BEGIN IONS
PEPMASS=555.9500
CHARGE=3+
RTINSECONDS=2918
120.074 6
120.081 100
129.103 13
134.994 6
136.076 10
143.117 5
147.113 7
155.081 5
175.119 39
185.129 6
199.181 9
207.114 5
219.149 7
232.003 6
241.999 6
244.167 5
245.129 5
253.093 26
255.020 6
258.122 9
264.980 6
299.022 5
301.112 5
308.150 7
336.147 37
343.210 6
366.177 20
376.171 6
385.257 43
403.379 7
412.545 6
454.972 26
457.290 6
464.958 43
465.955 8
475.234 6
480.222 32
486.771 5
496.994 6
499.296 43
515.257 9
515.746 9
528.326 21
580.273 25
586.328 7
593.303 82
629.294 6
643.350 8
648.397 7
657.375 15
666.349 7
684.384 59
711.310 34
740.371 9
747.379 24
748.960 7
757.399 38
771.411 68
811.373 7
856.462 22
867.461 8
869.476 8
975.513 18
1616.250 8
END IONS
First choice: DHINLPGFSGQNPLR isolated at M+1 0.90
Modifications: none | Molecular formula: C73H113N23O22 | Theoretical neutral mass: 1663.8431 Da | Bonds covered: 11 of 14 | Protein's organism: Homo sapiens | Stretches of unproven order: D1-H2, G10-Q11, P13-L14
Peak labels: 120.081 = F immonium, 155.081 = PG internal, 175.119 = y1+, 253.093 = b2+, 366.177 = b3+, 385.257 = y3+, 480.222 = b4+, 499.296 = y4+, 593.303 = b5+, 684.384 = y6+, 747.379 = b7+, 771.411 = y7+, 975.513 = y9+

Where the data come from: Sample: Homo sapiens. The proteins had been digested by trypsin. MS2 fragmentation method: HCD.